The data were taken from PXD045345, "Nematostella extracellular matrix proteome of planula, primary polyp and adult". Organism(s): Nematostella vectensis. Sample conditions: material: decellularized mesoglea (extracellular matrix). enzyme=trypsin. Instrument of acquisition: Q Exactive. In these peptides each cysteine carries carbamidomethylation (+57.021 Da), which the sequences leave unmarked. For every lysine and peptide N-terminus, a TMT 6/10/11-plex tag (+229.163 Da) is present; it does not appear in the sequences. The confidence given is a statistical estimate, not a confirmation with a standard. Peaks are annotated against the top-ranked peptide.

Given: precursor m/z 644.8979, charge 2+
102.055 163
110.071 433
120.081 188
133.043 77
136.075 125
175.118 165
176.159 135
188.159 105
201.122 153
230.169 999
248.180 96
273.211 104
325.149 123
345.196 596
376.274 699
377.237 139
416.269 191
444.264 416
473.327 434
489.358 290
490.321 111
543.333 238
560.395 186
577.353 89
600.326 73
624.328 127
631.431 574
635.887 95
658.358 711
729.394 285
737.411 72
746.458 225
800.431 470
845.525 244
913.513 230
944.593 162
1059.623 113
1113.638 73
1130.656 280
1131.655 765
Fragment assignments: y1 = 376.274, y2 = 489.358, y3 = 560.395, y4 = 631.431, y5 = 746.458, y6 = 845.525, y7 = 944.593, b1 = 345.196, b2 = 444.264, b3 = 543.333, b4 = 658.358, b5 = 729.394, b6 = 800.431, b7 = 913.513, a2 = 416.269, parent-H2O++ = 635.887, whole tag = 230.169
Likeliest peptide: DVVDAAIK
Assignment confidence: 99%
Next best: none found
Formula: C52[13C]8H103N11[15N]2O17
Mass error: +0.7 ppm
Bonds covered: 7 of 7
Residues whose order the peaks leave open: none